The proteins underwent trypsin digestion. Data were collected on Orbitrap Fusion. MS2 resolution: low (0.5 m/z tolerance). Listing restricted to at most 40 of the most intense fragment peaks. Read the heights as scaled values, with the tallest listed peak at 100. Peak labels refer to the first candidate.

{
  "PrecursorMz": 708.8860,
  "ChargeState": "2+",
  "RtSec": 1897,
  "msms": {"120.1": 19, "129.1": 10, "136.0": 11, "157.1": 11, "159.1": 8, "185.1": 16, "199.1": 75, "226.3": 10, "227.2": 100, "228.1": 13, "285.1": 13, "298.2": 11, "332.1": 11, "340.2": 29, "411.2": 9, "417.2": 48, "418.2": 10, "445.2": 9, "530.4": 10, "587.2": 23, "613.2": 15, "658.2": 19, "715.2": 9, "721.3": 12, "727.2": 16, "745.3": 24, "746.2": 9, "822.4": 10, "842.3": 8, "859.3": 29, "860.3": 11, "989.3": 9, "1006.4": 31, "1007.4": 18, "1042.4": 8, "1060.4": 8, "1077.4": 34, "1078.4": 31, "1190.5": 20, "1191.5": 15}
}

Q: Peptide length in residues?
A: Residues: 13.

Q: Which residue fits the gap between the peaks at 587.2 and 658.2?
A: gap=71.0; residue=alanine (A); residue mass=71.0

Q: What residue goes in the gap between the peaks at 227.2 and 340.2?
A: Peak-to-peak difference 113.0; matches leucine or isoleucine (L/I), residue mass 113.1.

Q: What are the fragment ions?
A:
- y3, 417.2
- y5, 587.2
- y6, 658.2
- y7, 745.3
- y8, 859.3
- y9, 1006.4
- y10, 1077.4
- y11, 1190.5
- b2, 227.2
- b3, 340.2
- b4, 411.2
- y7-H2O, 727.2
- y8-NH3, 842.3
- y9-NH3, 989.3
- y10-NH3, 1060.4
- a2, 199.1
- immonium F, 120.1
- y3 iso1, 418.2
- y7 iso1, 746.2
- y8 iso1, 860.3
- y9 iso1, 1007.4
- y11 iso1, 1191.5

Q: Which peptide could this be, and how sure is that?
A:
1. LLLAFNSAGIHFN (confident)